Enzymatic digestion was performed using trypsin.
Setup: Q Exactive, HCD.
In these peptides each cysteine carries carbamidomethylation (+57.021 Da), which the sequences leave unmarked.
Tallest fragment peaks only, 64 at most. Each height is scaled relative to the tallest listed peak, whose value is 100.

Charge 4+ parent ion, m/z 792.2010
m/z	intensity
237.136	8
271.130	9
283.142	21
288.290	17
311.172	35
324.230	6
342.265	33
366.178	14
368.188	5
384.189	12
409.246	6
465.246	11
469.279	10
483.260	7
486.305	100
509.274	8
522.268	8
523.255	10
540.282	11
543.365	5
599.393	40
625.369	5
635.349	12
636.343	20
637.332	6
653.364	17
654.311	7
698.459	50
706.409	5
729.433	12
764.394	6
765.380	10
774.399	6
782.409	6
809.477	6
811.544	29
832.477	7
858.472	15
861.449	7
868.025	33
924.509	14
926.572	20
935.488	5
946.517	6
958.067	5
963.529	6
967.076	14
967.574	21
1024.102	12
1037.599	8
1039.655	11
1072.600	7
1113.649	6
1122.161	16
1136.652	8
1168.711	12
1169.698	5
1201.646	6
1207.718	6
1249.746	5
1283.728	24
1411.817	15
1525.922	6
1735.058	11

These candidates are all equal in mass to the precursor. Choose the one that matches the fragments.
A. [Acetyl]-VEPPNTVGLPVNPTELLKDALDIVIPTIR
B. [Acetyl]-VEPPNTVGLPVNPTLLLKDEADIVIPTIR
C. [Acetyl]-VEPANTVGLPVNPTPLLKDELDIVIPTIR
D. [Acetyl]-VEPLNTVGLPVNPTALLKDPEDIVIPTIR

C
Ion types: b and y; matched: 8 for A, 7 for B, 18 for C and 7 for D.

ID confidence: 99%
Peak labels: 486.305 y4 | 599.393 y5 | 698.459 y6 | 811.544 y7 | 926.572 y8 | 1039.655 y9 | 1168.711 y10 | 1283.728 y11 | 1411.817 y12 | 706.409 y12(2+) | 1735.058 y15 | 868.025 y15(2+) | 967.076 y17(2+) | 1024.102 y18(2+) | 1122.161 y20(2+) | 271.130 b2 | 368.188 b3 | 654.311 b6 | 469.279 y4-NH3 | 958.067 y17-H2O(2+) | 1113.649 y20-NH3(2+) | 1169.698 y21-H2O(2+) | 283.142 PAN internal | 311.172 PVN internal | 324.230 PLL internal | 384.189 PANT internal | 409.246 PTPL internal | 483.260 PANTV internal | 509.274 PVNPT internal | 540.282 PANTVG internal | 967.574 y17(2+) iso1